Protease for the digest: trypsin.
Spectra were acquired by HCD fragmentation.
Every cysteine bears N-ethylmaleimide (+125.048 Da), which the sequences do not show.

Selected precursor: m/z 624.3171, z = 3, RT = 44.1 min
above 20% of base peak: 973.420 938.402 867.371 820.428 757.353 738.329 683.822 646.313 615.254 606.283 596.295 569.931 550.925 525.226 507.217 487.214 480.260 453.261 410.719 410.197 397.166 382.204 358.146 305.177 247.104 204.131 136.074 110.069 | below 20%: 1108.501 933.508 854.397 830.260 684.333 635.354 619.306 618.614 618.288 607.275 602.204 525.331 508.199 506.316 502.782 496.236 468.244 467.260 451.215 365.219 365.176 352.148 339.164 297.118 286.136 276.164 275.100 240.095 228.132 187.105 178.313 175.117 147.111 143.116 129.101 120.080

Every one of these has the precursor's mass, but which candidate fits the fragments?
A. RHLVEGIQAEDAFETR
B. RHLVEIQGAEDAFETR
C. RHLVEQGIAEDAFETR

Best fit: C
Matched ions (b and y): 10 for A, 10 for B and 12 for C.

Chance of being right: 99%
Peak assignments:
938.402 → y8
820.428 → b7
410.719 → b7++
382.204 → b6++
867.371 → y7
738.329 → y6
110.069 → immonium H
204.131 → b3++
606.283 → y5-NH3
635.354 → b5
175.117 → y1
933.508 → b8
506.316 → b4
1108.501 → y10
276.164 → y2
502.782 → b9++
120.080 → immonium F
467.260 → b8++